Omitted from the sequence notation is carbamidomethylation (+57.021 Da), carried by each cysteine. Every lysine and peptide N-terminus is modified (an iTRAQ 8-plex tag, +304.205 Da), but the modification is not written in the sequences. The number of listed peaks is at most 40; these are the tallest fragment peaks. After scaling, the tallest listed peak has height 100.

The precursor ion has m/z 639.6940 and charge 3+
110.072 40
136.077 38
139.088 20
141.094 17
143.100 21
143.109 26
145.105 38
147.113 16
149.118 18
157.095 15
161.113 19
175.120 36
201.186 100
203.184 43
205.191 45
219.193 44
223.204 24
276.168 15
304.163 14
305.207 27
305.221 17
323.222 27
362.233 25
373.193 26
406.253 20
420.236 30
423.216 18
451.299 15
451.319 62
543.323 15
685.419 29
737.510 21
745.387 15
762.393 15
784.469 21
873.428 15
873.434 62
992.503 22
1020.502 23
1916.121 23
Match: THSDQFLVSFK (secure)
Modified residues: only the fixed ones
Calculated monoisotopic mass: 1916.0617 Da
Mass error: -0.8 ppm
Matched intensity: 26%
Cleavages seen: 7 of 10
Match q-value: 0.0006
Order not fixed by the main ion series: S3-D4, L7-V8, S9-F10
Peak labels:
873.434: b5
451.319: y1
110.072: Imm-H
685.419: y3
373.193: b4++
1020.502: b6
406.253: b1
745.387: b4
543.323: b2

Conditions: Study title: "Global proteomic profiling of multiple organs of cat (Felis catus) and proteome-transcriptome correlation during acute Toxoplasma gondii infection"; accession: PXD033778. Derived from Felis catus. Experimental condition: time: 7 days post-infection. The digest was prepared with trypsin. Analysis was carried out on TripleTOF 5600.